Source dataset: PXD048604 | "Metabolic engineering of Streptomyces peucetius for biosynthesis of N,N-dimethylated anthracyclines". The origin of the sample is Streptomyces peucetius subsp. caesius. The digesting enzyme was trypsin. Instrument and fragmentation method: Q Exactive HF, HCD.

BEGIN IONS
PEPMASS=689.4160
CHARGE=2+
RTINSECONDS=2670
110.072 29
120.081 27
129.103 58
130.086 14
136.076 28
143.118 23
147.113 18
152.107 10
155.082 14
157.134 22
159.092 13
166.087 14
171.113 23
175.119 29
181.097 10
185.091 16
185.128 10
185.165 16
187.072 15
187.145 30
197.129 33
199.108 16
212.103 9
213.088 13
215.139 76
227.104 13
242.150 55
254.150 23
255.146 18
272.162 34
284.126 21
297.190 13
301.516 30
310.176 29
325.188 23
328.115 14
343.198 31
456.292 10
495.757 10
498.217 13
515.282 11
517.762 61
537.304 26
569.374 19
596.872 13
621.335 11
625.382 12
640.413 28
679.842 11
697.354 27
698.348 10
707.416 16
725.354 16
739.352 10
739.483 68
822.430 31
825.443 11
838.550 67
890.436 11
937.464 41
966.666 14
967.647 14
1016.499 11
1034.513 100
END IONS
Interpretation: GAGPEKVVALALPR
Confidence: 0.99
Alternative assignments: nothing close
Chemical formula: C62H108N18O17
Calculated mass: 1376.8140 Da
Backbone bonds with an ion: 8 of 13
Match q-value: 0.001
Source protein: Amino acid adenylation domain-containing protein (OGH68_30815, A0ABY6IFC3)
Protein positions: 2675-2688
Neutral mass: 1376.817 Da
Residues whose order the peaks leave open: G1-A2, P4-K6, A11-P13
What each peak is:
m/z 739.483: y7+
m/z 838.550: y8+
m/z 175.119: y1+
m/z 640.413: y6+
m/z 569.374: y5+
m/z 255.146: y2-NH3+
m/z 596.872: y11++
m/z 625.382: y12++
m/z 621.335: b7-H2O+
m/z 456.292: y4+